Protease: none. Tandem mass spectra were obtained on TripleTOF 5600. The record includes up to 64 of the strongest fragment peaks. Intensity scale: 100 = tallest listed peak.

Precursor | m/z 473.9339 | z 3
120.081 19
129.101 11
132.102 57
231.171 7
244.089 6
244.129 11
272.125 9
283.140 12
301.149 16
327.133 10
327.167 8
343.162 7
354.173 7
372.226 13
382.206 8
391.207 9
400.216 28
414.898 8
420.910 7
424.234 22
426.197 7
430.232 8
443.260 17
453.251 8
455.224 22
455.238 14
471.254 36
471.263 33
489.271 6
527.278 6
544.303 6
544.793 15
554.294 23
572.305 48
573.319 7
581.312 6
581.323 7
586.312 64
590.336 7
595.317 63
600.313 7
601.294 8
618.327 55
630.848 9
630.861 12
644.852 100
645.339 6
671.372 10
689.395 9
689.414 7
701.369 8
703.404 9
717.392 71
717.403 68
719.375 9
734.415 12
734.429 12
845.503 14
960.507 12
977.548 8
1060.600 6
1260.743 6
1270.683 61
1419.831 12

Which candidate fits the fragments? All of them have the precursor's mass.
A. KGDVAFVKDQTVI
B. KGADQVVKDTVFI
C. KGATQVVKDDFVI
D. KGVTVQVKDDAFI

KGDVAFVKDQTVI (A). Matched ions (b and y): 13 for A, 3 for B, 4 for C and 2 for D.

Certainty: high, 99%
Fragment annotation: 644.852 (b12++) | 717.392 (b7) | 586.312 (b11-H2O++) | 595.317 (b11++) | 1270.683 (b12-H2O) | 132.102 (y1) | 618.327 (b6) | 471.254 (b5) | 400.216 (b4) | 120.081 (F immonium) | 443.260 (a5) | 301.149 (b3) | 544.793 (b10++) | 845.503 (b8) | 372.226 (a4) | 960.507 (b9) | 283.140 (b3-H2O) | 244.129 (int. KD) | 272.125 (int. GDV) | 703.404 (y6) | 689.395 (a7) | 382.206 (b4-H2O) | 453.251 (b5-H2O) | 601.294 (b6-NH3) | 343.162 (int. GDVA) | 600.313 (b6-H2O) | 231.171 (y2)